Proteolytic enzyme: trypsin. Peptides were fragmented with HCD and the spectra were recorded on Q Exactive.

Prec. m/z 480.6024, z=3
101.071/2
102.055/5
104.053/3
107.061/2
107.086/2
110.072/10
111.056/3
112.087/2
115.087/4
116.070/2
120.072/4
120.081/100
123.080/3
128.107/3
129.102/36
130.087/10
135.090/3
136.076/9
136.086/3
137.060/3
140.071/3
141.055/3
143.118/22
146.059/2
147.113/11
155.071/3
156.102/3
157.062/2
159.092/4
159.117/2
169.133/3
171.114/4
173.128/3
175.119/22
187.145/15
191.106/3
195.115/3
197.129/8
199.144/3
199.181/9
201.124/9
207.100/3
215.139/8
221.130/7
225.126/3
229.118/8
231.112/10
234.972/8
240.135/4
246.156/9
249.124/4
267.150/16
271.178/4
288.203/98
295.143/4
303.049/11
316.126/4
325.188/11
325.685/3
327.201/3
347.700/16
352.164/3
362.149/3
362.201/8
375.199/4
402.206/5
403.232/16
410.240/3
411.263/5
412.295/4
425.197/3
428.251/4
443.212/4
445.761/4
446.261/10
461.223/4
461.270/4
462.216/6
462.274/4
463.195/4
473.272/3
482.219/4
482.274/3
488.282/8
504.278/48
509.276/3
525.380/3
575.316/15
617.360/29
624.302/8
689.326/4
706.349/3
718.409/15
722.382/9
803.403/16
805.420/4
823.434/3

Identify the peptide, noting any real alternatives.
GLKEFFTLTDLR (prob. 0.99)

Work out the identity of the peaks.
175.119 (y1), 288.203 (y2), 403.232 (y3), 504.278 (y4), 617.360 (y5), 718.409 (y6), 171.114 (b2), 428.251 (b4), 575.316 (b5), 722.382 (b6), 823.434 (b7), 271.178 (y2-NH3), 410.240 (b4-H2O), 805.420 (b7-H2O), 143.118 (a2), 187.145 (internal TL-CO), 197.129 (internal TL-H2O), 201.124 (internal DL-CO), 215.139 (internal TL), 221.130 (internal FT-CO), 229.118 (internal DL), 231.112 (internal FT-H2O), 249.124 (internal FT), 267.150 (internal FF-CO), 295.143 (internal FF), 509.276 (internal FFTL), 102.055 (immonium E), 112.087 (immonium R-NH3), 120.081 (immonium F)

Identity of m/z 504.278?
m/z 504.278 = y4; the last 4 residues (TDLR), charge 1+.

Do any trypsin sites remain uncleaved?
1 (after K3).